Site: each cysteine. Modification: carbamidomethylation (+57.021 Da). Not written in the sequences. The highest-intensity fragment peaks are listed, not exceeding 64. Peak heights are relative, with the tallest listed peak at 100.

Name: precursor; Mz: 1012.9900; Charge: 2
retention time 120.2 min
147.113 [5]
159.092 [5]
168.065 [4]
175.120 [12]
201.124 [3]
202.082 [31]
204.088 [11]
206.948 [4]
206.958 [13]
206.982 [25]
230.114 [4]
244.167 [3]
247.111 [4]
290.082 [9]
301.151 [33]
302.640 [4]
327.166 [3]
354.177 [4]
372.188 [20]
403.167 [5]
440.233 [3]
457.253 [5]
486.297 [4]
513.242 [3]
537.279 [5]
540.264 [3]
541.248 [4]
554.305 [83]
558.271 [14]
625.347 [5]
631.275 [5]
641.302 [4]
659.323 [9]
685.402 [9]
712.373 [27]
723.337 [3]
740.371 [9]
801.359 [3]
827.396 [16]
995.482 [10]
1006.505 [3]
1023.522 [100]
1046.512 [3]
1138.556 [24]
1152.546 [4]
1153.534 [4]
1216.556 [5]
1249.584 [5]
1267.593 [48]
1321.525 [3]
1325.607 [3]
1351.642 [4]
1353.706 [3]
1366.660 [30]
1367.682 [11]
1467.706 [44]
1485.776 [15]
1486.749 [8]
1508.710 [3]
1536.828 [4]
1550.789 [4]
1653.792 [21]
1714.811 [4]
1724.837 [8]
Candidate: SNVAWTVEDPVDSAPPGQR
Confidence in the match: confident
Other candidates: none close
Formula: C87H133N25O31
Calculated mass: 2023.9599 Da
Error: +2.7 ppm
Intensity explained: 73%
Cleavages seen: 14 of 18
Source protein: Mitotic interactor and substrate of PLK1 (MISP, Q8IVT2)
Protein positions: 614-632
Organism: Homo sapiens
Residues the ladder does not order: S1-N2, P10-V11, P16-Q18
Peak identities: {"immonium W": 159.092, "y1": 175.120, "int TV": 201.124, "b2": 202.082, "b3": 301.151, "b4-H2O": 354.177, "b4": 372.188, "y4": 457.253, "y5-NH3": 537.279, "b5-H2O": 540.264, "b5-NH3": 541.248, "y5": 554.305, "b5": 558.271, "y6": 625.347, "b6-H2O": 641.302, "b6": 659.323, "y7": 712.373, "b7-H2O": 740.371, "y8": 827.396, "y10-NH3": 1006.505, "y10": 1023.522, "y11": 1138.556, "y12-H2O": 1249.584, "y12": 1267.593, "y13": 1366.660, "y14": 1467.706, "y15": 1653.792, "y16": 1724.837}

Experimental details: Sample origin: Homo sapiens. Sample details: strain: OVISE; material: cultured cells; genotype: ARID1A mutant with tet-inducible wild-type ARID1A; treatment: vehicle (DMSO); time: 96 h; medium: RPMI 1640 with 10% fetal calf serum. Fragmentation mode: HCD.